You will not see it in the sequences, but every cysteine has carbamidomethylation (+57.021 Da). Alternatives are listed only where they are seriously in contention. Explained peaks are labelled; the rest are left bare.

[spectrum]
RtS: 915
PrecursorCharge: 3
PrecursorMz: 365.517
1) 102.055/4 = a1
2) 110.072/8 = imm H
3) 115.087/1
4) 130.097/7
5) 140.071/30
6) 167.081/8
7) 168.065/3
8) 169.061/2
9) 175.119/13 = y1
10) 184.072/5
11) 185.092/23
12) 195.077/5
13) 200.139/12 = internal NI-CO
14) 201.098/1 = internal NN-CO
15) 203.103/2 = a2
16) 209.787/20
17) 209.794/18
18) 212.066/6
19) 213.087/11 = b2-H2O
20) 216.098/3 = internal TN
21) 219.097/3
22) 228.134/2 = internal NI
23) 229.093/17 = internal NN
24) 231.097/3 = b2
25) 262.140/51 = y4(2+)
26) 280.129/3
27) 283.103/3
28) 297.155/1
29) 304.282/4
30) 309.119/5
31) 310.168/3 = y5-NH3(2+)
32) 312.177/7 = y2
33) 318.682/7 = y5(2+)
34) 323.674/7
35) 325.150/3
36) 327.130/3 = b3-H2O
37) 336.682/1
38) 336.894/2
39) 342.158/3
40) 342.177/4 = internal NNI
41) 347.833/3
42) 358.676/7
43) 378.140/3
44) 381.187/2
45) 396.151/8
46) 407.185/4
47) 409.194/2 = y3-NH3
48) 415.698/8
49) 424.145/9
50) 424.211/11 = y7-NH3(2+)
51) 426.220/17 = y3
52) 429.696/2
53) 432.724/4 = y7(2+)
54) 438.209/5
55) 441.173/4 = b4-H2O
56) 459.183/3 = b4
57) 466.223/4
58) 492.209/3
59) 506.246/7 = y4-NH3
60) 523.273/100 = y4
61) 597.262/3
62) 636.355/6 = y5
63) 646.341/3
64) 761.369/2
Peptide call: ETNNIPNHR
Match confidence: 99%
Competing matches: none
Modified residues: none
Explained intensity: 57%
Protein: Pleckstrin homology domain-containing family A member 5 (PLEKHA5, Q9HAU0)
Taxon: Homo sapiens
Precursor neutral mass: 1093.529 Da
Order taken from the database: E1-T2

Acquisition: The sample originates from Homo sapiens. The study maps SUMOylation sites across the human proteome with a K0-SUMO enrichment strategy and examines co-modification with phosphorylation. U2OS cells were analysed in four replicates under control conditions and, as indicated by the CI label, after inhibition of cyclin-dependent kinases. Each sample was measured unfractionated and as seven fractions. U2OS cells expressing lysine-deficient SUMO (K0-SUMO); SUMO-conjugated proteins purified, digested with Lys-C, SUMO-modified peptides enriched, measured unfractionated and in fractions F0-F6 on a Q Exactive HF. Sample details: strain: U2OS; material: cells; extract: SUMO-modified peptides enriched; method: Q Exactive HF, fractionated; fraction: fraction 1. The method of fragmentation was HCD.